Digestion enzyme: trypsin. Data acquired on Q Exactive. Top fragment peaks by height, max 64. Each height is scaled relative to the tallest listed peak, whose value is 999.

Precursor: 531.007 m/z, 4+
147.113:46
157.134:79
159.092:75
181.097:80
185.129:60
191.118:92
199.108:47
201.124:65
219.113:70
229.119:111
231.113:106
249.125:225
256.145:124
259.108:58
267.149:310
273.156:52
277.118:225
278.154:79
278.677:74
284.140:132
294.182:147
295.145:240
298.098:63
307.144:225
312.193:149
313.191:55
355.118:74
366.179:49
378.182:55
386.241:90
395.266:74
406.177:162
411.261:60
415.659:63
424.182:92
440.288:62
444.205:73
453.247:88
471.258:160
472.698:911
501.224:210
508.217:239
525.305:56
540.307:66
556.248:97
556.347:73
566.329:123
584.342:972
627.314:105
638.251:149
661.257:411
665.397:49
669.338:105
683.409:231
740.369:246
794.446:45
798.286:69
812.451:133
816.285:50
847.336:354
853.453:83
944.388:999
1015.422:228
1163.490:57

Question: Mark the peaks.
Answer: 147.113 y1; 307.144 y2; 444.205 y3; 501.224 y4; 661.257 y5; 847.336 y6; 944.388 y7; 472.698 y7^2; 1015.422 y8; 508.217 y8^2; 273.156 b3; 471.258 b5; 584.342 b6; 683.409 b7; 812.451 b8; 415.659 y6-NH3^2; 453.247 b5-H2O; 566.329 b6-H2O; 665.397 b7-H2O; 794.446 b8-H2O; 556.347 a6; 181.097 internal PT-H2O; 191.118 internal FA-CO; 199.108 internal PT; 201.124 internal VE-CO; 219.113 internal FA; 229.119 internal VE; 249.125 internal EF-CO; 256.145 internal PW-CO; 259.108 internal EF-H2O; 267.149 internal FF-CO; 277.118 internal EF; 284.140 internal PW; 294.182 internal PTL-H2O; 295.145 internal FF; 298.098 internal HC(cam); 312.193 internal PTL; 355.118 internal C(cam)GH; 366.179 internal FFA; 411.261 internal PTLV; 440.288 internal KPTL; 540.307 internal PTLVE; 638.251 internal PWC(cam)GH; 798.286 internal PWC(cam)GHC(cam); 159.092 immonium W

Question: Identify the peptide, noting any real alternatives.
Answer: SGKPTLVEFFAPWC(cam)GHC(cam)K (confidence 99%)